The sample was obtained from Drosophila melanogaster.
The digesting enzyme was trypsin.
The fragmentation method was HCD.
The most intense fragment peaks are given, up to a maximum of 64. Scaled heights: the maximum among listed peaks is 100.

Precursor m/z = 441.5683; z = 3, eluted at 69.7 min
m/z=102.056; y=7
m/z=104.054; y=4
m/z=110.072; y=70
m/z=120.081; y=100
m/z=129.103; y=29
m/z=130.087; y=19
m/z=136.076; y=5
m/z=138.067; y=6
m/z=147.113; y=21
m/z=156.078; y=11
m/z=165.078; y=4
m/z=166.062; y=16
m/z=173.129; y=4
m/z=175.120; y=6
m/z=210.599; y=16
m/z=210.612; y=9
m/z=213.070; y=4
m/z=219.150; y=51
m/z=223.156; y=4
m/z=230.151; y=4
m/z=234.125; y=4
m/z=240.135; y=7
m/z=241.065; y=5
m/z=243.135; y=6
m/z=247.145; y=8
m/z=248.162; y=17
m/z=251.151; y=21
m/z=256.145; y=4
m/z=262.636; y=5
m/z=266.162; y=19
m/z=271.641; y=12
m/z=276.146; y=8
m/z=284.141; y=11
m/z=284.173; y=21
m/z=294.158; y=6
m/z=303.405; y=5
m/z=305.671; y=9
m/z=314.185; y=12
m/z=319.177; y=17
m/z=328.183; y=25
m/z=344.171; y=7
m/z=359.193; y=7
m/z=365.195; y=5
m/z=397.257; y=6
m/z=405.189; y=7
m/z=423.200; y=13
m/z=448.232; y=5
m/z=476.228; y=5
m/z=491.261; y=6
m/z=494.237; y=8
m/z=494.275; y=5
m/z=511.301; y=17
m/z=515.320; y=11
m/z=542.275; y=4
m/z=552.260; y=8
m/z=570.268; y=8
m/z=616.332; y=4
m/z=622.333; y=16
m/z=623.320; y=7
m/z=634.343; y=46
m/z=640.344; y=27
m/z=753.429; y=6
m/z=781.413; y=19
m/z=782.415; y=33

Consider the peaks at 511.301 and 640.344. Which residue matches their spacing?
The separation is 129.043, consistent with glutamate (E) at residue mass 129.043.

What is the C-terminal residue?
Lysine, written K.

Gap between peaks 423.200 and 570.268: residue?
Taking the difference yields 147.068, in agreement with phenylalanine (F), residue mass 147.068.

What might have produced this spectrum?
(fo)-HKEFLENLHK, probability 0.85; else another sequence or form, probability 0.15

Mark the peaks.
147.11 y1
284.17 y2
397.26 y3
511.30 y4
640.34 y5
753.43 y6
166.06 b1
294.16 b2
423.20 b3
570.27 b4
129.10 y1-H2O
130.09 y1-NH3
494.28 y4-NH3
622.33 y5-H2O
623.32 y5-NH3
276.15 b2-H2O
405.19 b3-H2O
552.26 b4-H2O
138.07 a1
266.16 a2
542.28 a4
223.16 int LH-CO
243.14 int LE
251.15 int LH
365.20 int NLH
494.24 int ENLH
102.06 immonium E
110.07 immonium H
120.08 immonium F

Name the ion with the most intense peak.
m/z 120.081 is immonium F: the immonium ion of phenylalanine.

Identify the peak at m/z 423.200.
At m/z 423.200 the ion is b3, which denotes the first 3 residues (HKE), charge 1+.

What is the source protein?
ATP synthase F1 subunit epsilon (BcDNA:RE33866, Q0E8X8), residues 98 to 107.